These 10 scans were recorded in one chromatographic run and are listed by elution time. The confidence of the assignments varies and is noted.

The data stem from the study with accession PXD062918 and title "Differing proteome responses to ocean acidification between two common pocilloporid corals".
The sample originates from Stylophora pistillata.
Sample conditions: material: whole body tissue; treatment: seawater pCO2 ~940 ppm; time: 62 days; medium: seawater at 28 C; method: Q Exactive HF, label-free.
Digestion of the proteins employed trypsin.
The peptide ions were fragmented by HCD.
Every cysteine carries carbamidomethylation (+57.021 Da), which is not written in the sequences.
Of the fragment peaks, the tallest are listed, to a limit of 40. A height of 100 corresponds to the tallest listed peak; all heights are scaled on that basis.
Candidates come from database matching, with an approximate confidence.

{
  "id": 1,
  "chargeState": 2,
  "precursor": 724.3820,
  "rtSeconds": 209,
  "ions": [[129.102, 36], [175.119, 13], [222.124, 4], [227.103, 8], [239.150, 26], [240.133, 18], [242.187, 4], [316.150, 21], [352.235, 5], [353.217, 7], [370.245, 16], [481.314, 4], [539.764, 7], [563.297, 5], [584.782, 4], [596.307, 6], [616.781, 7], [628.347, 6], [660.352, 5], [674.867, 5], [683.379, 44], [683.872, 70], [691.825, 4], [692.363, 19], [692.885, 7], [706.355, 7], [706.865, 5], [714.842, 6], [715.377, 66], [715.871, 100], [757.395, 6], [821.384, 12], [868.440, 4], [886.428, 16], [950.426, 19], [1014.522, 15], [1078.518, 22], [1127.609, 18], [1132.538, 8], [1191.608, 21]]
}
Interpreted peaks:
175.12 y1
239.15 b2-H2O
240.13 b2-NH3
242.19 KI internal
352.24 b3-H2O
353.22 b3-NH3
370.25 b3
481.31 b4-NH3
539.76 y8^2
563.30 y4
596.31 y9^2
660.35 y10^2
715.38 precursor-H2O^2
715.87 precursor-NH3^2
821.38 y6
868.44 b7-NH3
886.43 y7-CH4SO
950.43 y7
1014.52 y8-CH4SO
1078.52 y8
1127.61 y9-CH4SO
1191.61 y9
Match: QKIKEEEM[Oxidation]QIR 99%
Backbone bonds with an ion: 7 of 10; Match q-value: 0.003

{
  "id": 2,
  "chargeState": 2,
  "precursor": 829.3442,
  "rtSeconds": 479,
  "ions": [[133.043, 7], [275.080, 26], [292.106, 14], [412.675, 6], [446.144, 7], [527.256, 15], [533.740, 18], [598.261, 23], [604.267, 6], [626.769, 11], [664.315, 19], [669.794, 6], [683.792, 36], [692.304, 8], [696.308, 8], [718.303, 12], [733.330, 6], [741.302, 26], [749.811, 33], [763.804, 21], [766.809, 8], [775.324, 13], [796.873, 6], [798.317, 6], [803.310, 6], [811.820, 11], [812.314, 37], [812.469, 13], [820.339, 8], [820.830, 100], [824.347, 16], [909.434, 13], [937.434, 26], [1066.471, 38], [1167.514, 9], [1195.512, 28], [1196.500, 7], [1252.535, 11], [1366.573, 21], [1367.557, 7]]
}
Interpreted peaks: no ion series assigned
Match: none found

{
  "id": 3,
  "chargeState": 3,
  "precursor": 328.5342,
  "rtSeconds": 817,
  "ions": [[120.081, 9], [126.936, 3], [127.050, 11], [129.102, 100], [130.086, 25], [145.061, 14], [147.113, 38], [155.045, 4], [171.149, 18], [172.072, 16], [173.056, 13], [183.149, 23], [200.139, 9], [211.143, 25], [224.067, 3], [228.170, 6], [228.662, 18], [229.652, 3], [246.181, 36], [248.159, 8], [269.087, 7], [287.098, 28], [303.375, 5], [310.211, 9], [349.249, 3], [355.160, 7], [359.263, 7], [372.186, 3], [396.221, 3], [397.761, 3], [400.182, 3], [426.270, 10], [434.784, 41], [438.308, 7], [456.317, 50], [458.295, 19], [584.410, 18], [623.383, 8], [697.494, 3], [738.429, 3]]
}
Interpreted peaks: no ion series assigned
Match: unidentified

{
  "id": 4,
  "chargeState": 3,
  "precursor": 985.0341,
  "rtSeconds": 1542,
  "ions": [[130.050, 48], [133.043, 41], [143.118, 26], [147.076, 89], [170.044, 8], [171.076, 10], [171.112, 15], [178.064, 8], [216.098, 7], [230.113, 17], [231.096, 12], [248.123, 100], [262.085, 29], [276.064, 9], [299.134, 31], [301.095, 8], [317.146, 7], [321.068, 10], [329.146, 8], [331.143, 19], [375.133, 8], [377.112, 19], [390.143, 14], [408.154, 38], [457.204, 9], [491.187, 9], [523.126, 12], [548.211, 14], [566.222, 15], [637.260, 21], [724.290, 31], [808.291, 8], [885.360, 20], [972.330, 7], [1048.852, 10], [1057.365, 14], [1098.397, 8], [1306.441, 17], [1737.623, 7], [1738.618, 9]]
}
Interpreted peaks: no ion series assigned
Match: unidentified

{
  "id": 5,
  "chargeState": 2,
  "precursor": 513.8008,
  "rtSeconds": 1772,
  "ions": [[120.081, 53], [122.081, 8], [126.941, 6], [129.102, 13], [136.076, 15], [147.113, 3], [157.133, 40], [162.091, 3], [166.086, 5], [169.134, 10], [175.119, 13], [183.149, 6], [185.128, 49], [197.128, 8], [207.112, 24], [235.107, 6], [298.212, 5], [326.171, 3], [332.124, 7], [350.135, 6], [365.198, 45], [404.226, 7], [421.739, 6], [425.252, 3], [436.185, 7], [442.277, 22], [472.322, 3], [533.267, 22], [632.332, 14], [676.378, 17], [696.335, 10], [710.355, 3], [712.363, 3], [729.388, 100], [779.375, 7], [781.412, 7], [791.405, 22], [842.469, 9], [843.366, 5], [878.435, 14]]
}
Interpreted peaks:
157.13 a2
169.13 PV-CO internal
175.12 y1
185.13 b2
197.13 PV internal
298.21 b3
326.17 PVE internal
365.20 y6^2
404.23 y3
421.74 y7^2
533.27 y4
632.33 y5
712.36 y6-NH3
729.39 y6
842.47 y7
Match: ALLPVETQR 95%
Backbone bonds with an ion: 6 of 8; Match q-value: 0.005
Likely interfering peptide: FSDYAPLGR (2+), giving b2 235.11, b3 350.14, y4 442.28, y6 676.38, y7 791.41, y8 878.44

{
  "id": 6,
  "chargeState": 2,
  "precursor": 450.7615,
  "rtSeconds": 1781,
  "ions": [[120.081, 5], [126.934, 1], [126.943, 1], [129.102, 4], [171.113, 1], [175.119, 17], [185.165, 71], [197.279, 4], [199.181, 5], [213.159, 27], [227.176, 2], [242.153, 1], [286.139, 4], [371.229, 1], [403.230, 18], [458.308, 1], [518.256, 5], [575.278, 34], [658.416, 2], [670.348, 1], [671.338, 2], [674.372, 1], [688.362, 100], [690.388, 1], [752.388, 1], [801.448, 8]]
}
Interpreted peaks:
171.11 LG internal
175.12 y1
185.17 a2
199.18 IL-CO internal
213.16 b2
227.18 IL internal
286.14 LGD internal
403.23 y3
518.26 y4
575.28 y5
670.35 y6-H2O
671.34 y6-NH3
688.36 y6
801.45 y7
Match: VILGDIDR 95%
Backbone bonds with an ion: 6 of 7; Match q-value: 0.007

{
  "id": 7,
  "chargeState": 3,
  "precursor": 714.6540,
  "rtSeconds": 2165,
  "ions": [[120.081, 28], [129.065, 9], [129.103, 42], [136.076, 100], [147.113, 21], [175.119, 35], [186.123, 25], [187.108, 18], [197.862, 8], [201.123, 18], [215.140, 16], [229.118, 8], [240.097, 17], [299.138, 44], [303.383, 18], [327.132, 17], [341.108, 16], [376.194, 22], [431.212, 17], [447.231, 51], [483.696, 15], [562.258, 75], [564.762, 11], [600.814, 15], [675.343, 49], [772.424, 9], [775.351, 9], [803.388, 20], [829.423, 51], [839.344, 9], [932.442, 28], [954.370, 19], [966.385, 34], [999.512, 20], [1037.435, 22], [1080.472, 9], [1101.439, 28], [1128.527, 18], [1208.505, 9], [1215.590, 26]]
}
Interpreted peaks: no ion series assigned
Match: unknown

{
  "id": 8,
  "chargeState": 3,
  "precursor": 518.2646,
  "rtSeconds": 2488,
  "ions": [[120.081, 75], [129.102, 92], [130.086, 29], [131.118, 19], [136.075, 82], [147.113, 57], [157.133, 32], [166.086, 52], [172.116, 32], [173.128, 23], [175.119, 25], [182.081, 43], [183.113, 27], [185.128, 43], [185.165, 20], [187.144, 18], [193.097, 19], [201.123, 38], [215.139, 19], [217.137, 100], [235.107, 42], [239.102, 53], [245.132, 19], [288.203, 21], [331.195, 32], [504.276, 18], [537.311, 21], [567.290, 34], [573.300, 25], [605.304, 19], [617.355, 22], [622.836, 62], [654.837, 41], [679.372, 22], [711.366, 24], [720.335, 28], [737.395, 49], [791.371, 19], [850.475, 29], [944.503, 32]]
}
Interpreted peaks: no ion series assigned
Match: none found

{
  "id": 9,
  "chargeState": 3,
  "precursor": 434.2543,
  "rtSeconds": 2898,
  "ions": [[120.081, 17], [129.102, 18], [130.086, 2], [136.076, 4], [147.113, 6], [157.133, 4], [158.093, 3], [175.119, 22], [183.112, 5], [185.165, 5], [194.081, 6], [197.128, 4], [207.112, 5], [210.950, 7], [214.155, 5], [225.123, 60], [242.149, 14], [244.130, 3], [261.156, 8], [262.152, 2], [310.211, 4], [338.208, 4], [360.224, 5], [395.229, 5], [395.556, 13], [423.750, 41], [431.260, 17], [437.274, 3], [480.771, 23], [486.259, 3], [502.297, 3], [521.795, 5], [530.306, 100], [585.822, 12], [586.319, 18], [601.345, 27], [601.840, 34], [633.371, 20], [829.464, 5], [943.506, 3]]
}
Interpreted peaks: no ion series assigned
Match: none found

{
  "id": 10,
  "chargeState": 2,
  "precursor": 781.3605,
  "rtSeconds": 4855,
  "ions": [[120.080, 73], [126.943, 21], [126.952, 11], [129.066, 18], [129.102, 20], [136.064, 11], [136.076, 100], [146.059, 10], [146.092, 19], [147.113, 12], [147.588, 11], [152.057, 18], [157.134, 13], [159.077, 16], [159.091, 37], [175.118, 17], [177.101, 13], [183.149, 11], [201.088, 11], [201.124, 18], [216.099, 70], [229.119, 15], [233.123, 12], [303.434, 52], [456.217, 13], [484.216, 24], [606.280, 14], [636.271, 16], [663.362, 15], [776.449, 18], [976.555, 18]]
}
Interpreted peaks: no ion series assigned
Match: unassigned